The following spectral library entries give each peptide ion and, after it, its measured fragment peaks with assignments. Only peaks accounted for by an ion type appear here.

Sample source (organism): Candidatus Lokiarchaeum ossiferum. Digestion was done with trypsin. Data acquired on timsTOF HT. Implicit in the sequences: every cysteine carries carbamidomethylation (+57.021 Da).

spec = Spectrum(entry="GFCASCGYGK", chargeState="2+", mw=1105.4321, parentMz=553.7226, mzs=[671.282, 742.318, 902.346, 365.129, 584.253, 367.196, 443.168, 451.677, 319.105, 544.725, 424.216], intensities=[100, 93, 39, 16, 11, 9, 8, 6, 6, 6, 5], ann=["y6", "y7", "y8", "b3", "y5", "y3", "y8-NH3++", "y8++", "int. CAS", "p-H2O++", "y4"])
Conf.: very high, 99%

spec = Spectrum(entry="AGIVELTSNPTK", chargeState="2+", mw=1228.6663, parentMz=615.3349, mzs=[889.465, 988.530, 760.423, 647.336, 546.284, 606.329, 871.454, 242.147, 345.211, 341.220, 459.257, 270.181, 485.760, 303.128], intensities=[100, 76, 75, 73, 33, 13, 13, 10, 10, 8, 8, 7, 6, 6], ann=["y8", "y9", "y7", "y6", "y5", "p-H2O++", "y8-H2O", "b3", "y3", "b4", "y4", "int. GIV", "y9-H2O++", "int. TSN"])
Conf.: very high, 99%

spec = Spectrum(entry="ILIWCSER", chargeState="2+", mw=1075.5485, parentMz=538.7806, mzs=[850.388, 737.304, 551.225, 963.471, 425.698, 391.194, 227.177, 720.273, 360.641, 340.263, 534.195, 529.772], intensities=[100, 88, 45, 24, 7, 5, 3, 2, 2, 2, 2, 2], ann=["y6", "y5", "y4", "y7", "y6++", "y3", "b2", "y5-NH3", "y5-NH3++", "b3", "y4-NH3", "p-H2O++"])
Conf.: very high, 99%